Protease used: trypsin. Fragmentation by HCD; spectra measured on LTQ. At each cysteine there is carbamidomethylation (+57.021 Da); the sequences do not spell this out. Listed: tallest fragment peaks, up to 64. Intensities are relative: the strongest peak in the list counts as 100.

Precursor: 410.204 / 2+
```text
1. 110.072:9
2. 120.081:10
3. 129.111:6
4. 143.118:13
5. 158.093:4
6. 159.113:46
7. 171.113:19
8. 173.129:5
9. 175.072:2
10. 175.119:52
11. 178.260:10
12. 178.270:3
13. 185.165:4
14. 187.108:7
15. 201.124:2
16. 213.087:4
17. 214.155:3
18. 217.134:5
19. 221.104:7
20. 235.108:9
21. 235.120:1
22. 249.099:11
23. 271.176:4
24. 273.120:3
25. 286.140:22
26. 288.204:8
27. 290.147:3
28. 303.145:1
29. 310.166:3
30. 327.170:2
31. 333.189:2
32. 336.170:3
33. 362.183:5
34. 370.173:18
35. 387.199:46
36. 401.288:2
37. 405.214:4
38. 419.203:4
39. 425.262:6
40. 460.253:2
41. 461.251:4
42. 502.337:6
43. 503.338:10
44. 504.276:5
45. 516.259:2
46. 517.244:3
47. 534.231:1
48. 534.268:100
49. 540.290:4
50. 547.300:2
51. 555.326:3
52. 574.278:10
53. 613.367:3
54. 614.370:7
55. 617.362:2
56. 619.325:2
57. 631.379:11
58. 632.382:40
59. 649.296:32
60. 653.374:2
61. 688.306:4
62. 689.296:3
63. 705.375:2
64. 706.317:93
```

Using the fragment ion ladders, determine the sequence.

Neutral mass 818.393 Da (precursor m/z 410.204, 2+).

Reading from the C-terminal end, the y series starts at water plus a proton (19.018):
y1 175.119: +156.101 = R
y2 290.147: +115.028 = D
y3 387.199: +97.052 = P
y4 534.268: +147.069 = F
y5 649.296: +115.028 = D
y6 706.317: +57.021 = G
Subtracting the last y ion from MH+: 113.08 = L/I

b ions, from the N-terminus, starting at a proton (1.007):
b2 171.113: +170.106 = possibly A + V, or G + L/I (order not shown)
b3 286.140: +115.027 = D

So the match is LGDFPDR, and its mass works out to 818.392 Da. The mass differences alone cannot distinguish L from I.

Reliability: 99%
What each peak is: 120.081 = imm. F, 143.118 = a2, 158.093 = y1-NH3, 171.113 = b2, 175.119 = y1, 213.087 = int. PD, 273.120 = y2-NH3, 286.140 = b3, 290.147 = y2, 370.173 = y3-NH3, 387.199 = y3, 516.259 = y4-H2O, 517.244 = y4-NH3, 534.268 = y4, 649.296 = y5, 688.306 = y6-H2O, 689.296 = y6-NH3, 706.317 = y6